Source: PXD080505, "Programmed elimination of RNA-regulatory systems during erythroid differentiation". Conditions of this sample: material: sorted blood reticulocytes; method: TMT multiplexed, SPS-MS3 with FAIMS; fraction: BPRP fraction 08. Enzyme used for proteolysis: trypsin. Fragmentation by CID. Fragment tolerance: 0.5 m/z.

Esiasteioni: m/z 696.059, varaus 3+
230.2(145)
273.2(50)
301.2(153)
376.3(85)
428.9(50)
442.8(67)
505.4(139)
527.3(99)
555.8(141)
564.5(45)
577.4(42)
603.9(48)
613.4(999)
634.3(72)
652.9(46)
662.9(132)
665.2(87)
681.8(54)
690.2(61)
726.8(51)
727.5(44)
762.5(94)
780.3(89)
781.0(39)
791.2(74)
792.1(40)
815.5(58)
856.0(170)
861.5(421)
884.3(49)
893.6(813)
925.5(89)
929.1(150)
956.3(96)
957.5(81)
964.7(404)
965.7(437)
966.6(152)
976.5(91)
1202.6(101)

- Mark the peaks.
  a1 = 273.2, b1 = 301.2, y1 = 376.3, b4^2 = 442.8, y2 = 505.4, b3 = 527.3, b6^2 = 555.8, b7^2 = 613.4, y3 = 634.3, b8^2 = 662.9, precursor-H2O^3 = 690.2, b9^2 = 726.8, y4 = 762.5, y9^2 = 780.3, b11^2 = 856.0, y5 = 861.5, y11^2 = 893.6, y6 = 976.5, y8 = 1202.6

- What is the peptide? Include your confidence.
  [TMT6plex]-APEK[TMT6plex]PEDVQEEK[TMT6plex]
Conf.: 99%

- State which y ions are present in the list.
  y1, y2, y3, y4, y5, y6, y8, y9 and y11.